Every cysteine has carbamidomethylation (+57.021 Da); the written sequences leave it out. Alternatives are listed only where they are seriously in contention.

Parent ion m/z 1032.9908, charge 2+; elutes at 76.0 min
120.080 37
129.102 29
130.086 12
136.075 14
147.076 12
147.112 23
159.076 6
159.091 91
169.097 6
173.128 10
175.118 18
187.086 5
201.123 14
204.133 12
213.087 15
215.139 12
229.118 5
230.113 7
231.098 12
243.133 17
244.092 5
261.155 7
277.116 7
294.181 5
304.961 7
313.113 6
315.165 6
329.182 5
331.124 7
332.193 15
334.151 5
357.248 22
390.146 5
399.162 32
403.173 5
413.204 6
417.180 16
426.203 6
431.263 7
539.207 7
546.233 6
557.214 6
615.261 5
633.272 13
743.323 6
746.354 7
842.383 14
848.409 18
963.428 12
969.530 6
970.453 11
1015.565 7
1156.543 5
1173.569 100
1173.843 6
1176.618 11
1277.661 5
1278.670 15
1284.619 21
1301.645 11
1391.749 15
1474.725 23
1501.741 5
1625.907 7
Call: ETWFSLQPIDSNSEVQGK
Reliability: high
Other candidates: none in contention
Matched intensity: 65%
Protein: Ras GTPase-activating protein 2 (Rasa2, P58069)
Species: Mus musculus
Residues the ladder does not order: E1-T2, S5-L6, P8-I9, S11-E14
Labelled peaks: 120.080 is imm(F); 129.102 is y1-H2O; 130.086 is y1-NH3; 147.112 is y1; 159.091 is imm(W); 173.128 is int SL-CO; 201.123 is int SL; 204.133 is y2; 213.087 is b2-H2O; 229.118 is int ID; 231.098 is b2; 313.113 is int NSE-H2O; 315.165 is y3-NH3; 329.182 is int SLQ; 331.124 is int NSE; 332.193 is y3; 334.151 is int WF; 399.162 is b3-H2O; 413.204 is int PIDS; 417.180 is b3; 431.263 is y4; 546.233 is b4-H2O; 633.272 is b5-H2O; 746.354 is b6-H2O; 848.409 is y8; 963.428 is y9; 1156.543 is y11-NH3; 1173.569 is y11; 1284.619 is y12-NH3; 1301.645 is y12; 1501.741 is y14

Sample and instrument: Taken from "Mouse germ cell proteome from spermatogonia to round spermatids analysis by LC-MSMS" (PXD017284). The specimen is from Mus musculus. Sample conditions: material: male germ cells; fraction: fraction 1. Proteolysis was carried out with trypsin. Mass spectrometer Q Exactive HF, fragmentation HCD.